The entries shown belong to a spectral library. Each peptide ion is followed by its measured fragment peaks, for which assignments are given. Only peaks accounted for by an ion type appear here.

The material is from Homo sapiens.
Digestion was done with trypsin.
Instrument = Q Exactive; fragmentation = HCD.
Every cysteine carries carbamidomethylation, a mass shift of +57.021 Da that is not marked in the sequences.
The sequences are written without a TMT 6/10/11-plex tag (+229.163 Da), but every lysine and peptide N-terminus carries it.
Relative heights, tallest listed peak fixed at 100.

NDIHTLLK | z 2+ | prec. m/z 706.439
110.072	15	Imm-H
230.171	100	cleaved tag
344.213	3	b1
376.276	36	y1
459.241	28	b2
489.360	8	y2
572.325	8	b3
602.447	6	y3
691.378	2	b4-H2O
703.489	7	y4
709.385	7	b4
792.420	2	b5-H2O
953.631	3	y6
ID confidence: near certain, 99%